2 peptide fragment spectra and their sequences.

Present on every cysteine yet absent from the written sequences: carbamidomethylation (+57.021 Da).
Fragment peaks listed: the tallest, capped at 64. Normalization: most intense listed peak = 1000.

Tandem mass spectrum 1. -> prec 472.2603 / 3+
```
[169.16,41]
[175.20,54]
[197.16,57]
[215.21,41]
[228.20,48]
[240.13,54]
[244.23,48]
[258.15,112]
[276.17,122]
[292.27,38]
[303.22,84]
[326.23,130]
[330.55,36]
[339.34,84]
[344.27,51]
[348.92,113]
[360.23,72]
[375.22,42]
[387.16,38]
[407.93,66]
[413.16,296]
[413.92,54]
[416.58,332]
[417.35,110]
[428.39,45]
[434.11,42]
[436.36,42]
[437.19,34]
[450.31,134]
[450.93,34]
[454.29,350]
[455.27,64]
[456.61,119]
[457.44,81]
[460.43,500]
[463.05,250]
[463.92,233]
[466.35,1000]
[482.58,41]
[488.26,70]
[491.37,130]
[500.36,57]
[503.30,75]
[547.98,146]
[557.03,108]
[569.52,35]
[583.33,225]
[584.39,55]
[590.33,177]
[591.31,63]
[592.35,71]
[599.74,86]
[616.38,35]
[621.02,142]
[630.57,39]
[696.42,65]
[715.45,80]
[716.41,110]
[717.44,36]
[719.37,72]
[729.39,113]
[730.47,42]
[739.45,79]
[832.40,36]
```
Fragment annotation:
175.20 y1
303.22 y2
503.30 y4
590.33 y5
719.37 y6
360.23 y6 2+
832.40 y7
416.58 y7 2+
258.15 b2
387.16 b3
583.33 b5
696.42 b6
348.92 b6 2+
413.16 b7 2+
456.61 b8 2+
500.36 b9 2+
557.03 b10 2+
240.13 b2-H2O
491.37 b9-H2O 2+
547.98 b10-H2O 2+
621.02 b11 2+ or y11-H2O 2+
584.39 b5 isotope
591.31 y5 isotope
Peptide call: RTEPVLESSLQR (prob. 99%)
PTMs: none | Mass error: +1.0 ppm | Residues whose order the peaks leave open: R1-T2, P4-V5

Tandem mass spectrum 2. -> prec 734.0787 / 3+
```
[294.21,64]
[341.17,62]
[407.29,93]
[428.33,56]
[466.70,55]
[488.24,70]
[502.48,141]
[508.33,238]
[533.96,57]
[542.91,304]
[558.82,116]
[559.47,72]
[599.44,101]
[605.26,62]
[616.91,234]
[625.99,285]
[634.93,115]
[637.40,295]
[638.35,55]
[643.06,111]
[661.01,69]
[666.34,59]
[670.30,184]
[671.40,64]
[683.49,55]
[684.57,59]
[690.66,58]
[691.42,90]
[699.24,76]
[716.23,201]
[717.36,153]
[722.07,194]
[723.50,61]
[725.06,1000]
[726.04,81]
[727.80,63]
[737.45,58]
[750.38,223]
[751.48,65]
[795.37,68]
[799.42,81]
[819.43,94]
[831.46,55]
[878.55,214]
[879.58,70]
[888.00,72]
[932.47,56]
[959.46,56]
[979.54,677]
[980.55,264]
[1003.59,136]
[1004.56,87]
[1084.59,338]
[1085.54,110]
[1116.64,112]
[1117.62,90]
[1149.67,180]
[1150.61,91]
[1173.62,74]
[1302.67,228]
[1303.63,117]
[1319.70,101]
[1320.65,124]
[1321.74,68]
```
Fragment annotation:
670.30 y6
799.42 y7
1084.59 y10
542.91 y10 2+
599.44 y11 2+
634.93 y12 2+
691.42 y13 2+
605.26 b5
819.43 b7
932.47 b8
1003.59 b9
502.48 b9 2+
1116.64 b10
558.82 b10 2+
533.96 y10-H2O 2+
625.99 y12-H2O 2+
488.24 b4-H2O
671.40 y6 isotope
1004.56 b9 isotope
1085.54 y10 isotope
1117.62 b10 isotope
Peptide call: LQTYVTLLALPSTEPDGLLR (prob. 90%)
PTMs: none | Mass error: -0.4 ppm | Residues whose order the peaks leave open: L1-V5, T6-L7, P11-T13, P15-R20

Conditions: Sample species: Mus musculus. Sample details: strain: C57BL/6; material: brain cortex. The sample was digested using trypsin. The measurements used Orbitrap Fusion Lumos as the mass spectrometer and CID for fragmentation. Fragment tolerance: 0.5 m/z.